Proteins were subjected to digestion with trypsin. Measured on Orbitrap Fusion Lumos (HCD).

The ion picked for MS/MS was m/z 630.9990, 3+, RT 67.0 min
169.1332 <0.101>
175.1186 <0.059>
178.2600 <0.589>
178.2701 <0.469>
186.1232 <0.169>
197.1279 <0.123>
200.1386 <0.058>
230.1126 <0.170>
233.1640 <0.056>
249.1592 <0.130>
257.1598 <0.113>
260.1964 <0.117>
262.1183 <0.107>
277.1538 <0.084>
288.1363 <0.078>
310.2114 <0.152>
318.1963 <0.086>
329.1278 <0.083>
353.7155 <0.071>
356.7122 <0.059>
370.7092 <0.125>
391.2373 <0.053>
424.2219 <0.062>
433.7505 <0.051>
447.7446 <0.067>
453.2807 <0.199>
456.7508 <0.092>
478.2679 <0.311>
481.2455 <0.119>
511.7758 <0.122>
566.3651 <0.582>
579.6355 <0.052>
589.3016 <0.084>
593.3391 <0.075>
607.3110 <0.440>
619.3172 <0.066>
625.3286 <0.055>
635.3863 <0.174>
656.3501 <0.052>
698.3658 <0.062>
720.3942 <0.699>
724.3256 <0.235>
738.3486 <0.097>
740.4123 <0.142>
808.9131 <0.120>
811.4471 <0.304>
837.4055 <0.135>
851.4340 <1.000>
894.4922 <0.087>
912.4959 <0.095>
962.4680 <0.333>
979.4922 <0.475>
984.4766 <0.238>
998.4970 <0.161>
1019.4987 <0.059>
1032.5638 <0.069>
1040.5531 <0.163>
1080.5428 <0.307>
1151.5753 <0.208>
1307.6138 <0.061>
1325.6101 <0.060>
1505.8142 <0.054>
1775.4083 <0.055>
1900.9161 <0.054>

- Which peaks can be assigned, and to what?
  169.1332 is internal PV-CO, 186.1232 is internal GK, 197.1279 is internal PV, 230.1126 is internal TQ, 257.1598 is b3, 260.1964 is y2, 288.1363 is internal IC(pam), 310.2114 is internal PVI, 370.7092 is b7++, 391.2373 is y3, 447.7446 is b9-H2O++, 453.2807 is b5, 456.7508 is b9++, 478.2679 is y4, 481.2455 is y8-H2O++, 511.7758 is b10-H2O++, 566.3651 is b6, 589.3016 is y5-H2O, 607.3110 is y5, 625.3286 is p-NH3+++, 720.3942 is y6, 740.4123 is b7, 808.9131 is y14-H2O++, 811.4471 is b8, 851.4340 is y7, 894.4922 is b9-H2O, 912.4959 is b9, 962.4680 is y8-NH3, 979.4922 is y8, 1040.5531 is b10, 1080.5428 is y9, 1151.5753 is y10, 1307.6138 is y11-H2O

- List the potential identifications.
  AGKPVIC(pam)ATQMLESMIK (prob. 90%)

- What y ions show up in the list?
  y2, y3, y4, y5, y6, y7, y8, y9 and y10.

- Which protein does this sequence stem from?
  Pyruvate kinase (PKM, A0A096NMM2, Papio anubis), residues 320 to 336.